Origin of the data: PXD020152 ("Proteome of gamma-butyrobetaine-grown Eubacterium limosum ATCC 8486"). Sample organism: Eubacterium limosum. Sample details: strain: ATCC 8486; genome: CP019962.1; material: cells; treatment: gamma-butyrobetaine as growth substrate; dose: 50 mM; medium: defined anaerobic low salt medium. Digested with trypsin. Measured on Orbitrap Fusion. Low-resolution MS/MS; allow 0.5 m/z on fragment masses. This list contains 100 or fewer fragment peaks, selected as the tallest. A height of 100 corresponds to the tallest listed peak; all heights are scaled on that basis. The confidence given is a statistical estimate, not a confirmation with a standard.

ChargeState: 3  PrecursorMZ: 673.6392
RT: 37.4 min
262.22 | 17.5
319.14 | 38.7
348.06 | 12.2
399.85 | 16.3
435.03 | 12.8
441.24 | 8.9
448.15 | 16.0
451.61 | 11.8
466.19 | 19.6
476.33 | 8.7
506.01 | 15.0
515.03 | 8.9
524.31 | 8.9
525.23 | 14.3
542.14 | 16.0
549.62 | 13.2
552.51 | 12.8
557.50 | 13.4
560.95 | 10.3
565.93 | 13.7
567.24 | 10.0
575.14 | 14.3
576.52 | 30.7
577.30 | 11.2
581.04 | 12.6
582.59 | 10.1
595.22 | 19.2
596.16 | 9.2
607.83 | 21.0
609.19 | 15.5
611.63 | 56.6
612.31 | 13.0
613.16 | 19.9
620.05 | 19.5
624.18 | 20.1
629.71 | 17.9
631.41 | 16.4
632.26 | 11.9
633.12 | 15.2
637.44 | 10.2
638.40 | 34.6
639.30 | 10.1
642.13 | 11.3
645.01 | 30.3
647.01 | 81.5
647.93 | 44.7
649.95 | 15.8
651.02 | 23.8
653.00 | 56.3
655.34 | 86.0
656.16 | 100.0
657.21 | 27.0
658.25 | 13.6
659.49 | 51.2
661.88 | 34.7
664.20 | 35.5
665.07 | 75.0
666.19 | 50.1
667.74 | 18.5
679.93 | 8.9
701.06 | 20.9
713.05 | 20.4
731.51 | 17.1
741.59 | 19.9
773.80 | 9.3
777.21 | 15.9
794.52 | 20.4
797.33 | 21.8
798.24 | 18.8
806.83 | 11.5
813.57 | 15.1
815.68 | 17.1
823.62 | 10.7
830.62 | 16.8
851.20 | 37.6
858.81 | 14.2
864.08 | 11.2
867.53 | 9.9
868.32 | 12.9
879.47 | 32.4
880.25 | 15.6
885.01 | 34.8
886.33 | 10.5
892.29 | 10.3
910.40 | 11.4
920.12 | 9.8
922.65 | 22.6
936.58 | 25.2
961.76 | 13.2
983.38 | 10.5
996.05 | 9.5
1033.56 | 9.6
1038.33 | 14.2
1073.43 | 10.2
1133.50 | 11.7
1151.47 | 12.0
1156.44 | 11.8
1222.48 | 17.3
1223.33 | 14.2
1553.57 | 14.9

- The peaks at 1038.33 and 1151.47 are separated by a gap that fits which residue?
  The difference is 113.14, which corresponds to leucine or isoleucine (L/I), residue mass 113.08.

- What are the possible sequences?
  1) SYTDEDLDVIAMAEFGSR 99%

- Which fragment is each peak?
  611.63 [b(11)^2+], 319.14 [y(3)], 851.20 [b(15)^2+], 885.01 [y(16)^2+], 879.47 [b(16)^2+], 576.52 [b(10)^2+], 797.33 [y(7)], 466.19 [y(4)], 595.22 [y(5)], 667.74 [prec-18^3+], 262.22 [y(2)], 1222.48 [b(11)], 777.21 [y(14)^2+ or b(14)^2+], 1553.57 [b(14)], 1038.33 [b(9)], 1223.33 [b(11) 13C], 868.32 [y(8)], 1151.47 [b(10)]